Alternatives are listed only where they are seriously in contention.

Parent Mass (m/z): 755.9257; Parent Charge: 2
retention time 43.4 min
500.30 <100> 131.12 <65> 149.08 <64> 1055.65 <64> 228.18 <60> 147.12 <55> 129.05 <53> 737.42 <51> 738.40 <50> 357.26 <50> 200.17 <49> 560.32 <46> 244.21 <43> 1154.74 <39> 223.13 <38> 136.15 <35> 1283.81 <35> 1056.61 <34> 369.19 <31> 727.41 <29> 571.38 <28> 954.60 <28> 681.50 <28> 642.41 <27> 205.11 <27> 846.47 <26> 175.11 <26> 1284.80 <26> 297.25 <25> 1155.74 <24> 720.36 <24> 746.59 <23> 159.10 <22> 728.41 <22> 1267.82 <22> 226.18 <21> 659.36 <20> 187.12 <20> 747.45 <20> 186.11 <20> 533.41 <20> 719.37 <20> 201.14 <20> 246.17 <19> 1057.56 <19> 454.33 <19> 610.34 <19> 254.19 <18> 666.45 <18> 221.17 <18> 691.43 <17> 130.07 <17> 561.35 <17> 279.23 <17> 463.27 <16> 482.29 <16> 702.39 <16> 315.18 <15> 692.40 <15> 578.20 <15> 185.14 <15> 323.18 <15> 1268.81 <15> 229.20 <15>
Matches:
  NLEVTC(cam)IARPLPK, 99%
Theoretical neutral mass: 1509.8337 Da | Intensity explained: 38% | Protein: Flagellar attachment zone protein 1 conserved domain-containing protein (TB927.1.4310, Q4GYE7) | Position in protein: 1535-1547 | Organism: Trypanosoma brucei | Measured neutral mass: 1509.837 Da
Identified fragments: 129.05: y1-H2O, 147.12: y1, 200.17: a2, 226.18: y2-H2O, 228.18: b2, 244.21: y2, 357.26: y3 or b3, 454.33: y4, 610.34: y5, 642.41: y11++, 681.50: y6, 954.60: y8, 1055.65: y9, 1056.61: y9 iso1, 1154.74: y10, 1155.74: y10 iso1, 1267.82: b11, 1268.81: b11 iso1, 1283.81: y11, 1284.80: y11 iso1

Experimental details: Source species: Trypanosoma brucei. The study asks how the organizer protein RESC14 shapes protein interactions within the RNA editing substrate binding complex in Trypanosoma brucei mitochondria. RESC6 and RESC8 were TurboID-tagged in a RESC14 RNAi background, biotinylated mitochondrial proteins were pulled down with streptavidin, and the parental 29-13 cells served as the negative control. Sample details: strain: procyclic form 29-13; material: mitochondrial extract; extract: streptavidin pulldown of biotinylated proteins; genotype: RESC6-TurboID, RESC14 RNAi. Enzymatic digestion was performed using trypsin. The instrument in this experiment was Orbitrap Fusion Lumos; ions were fragmented by HCD. Fragment tolerance: 0.5 m/z.